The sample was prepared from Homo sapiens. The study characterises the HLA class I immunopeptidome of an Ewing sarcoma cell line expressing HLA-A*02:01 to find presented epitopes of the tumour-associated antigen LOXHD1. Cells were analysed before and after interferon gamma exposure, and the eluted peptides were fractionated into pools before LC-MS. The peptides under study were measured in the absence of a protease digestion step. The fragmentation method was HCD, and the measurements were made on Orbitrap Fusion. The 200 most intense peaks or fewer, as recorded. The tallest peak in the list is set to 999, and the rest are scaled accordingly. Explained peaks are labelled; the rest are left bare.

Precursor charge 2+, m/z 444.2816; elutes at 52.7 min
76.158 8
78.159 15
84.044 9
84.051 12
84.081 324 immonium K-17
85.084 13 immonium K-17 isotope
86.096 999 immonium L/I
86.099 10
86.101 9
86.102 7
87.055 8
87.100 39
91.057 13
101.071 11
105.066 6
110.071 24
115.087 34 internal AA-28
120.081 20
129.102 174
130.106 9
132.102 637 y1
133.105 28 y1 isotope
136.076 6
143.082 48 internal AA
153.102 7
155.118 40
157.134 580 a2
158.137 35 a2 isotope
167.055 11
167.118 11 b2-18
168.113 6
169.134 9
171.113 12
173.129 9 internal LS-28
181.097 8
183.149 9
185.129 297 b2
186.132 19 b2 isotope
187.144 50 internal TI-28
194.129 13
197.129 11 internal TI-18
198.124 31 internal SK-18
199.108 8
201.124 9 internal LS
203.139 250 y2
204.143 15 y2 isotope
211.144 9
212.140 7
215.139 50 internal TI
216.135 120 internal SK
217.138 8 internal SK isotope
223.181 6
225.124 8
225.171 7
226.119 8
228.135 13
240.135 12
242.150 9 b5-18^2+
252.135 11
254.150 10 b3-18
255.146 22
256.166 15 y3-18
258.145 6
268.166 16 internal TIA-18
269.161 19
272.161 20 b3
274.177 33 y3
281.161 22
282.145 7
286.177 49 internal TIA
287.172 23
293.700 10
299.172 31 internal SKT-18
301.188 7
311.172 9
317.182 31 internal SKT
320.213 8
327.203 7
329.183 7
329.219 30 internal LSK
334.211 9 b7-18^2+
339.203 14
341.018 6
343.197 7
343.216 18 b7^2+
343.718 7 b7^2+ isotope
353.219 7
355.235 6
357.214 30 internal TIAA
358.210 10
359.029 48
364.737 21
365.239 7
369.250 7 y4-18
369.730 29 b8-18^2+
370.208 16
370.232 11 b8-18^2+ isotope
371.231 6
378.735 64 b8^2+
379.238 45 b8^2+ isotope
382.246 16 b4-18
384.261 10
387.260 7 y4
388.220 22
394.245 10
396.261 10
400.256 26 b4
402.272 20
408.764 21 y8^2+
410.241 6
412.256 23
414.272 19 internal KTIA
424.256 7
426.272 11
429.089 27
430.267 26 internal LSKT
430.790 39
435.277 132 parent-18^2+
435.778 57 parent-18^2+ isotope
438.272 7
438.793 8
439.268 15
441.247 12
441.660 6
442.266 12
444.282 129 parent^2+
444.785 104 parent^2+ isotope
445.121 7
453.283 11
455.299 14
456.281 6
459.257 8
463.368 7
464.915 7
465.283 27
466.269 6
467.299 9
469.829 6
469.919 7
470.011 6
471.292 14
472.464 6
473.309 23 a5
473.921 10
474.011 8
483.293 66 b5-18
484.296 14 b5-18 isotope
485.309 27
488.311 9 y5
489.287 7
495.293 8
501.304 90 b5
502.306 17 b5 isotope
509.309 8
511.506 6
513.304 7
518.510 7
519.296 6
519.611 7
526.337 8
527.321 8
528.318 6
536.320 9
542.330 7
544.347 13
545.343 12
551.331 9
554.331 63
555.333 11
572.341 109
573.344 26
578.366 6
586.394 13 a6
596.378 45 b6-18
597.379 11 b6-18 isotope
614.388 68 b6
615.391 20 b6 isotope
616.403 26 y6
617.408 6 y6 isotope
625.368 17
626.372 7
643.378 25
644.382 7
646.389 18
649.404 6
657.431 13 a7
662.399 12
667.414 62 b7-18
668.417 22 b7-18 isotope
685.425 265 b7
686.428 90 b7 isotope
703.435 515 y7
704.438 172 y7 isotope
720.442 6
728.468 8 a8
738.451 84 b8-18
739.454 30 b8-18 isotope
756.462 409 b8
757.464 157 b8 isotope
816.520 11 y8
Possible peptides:
#1 ALSKTIAAL (high, 99%)
Modified residues: none; Chemical formula: C40H74N10O12; Monoisotopic mass: 886.5488 Da; Error: -0.1 ppm; Intensity explained: 80%; Bond coverage: 8 of 8; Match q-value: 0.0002; Source protein: Exocyst complex component 6B (EXOC6B, Q9Y2D4); Residues: 377-385; Observed mass: 886.549 Da; Residues whose order the peaks leave open: none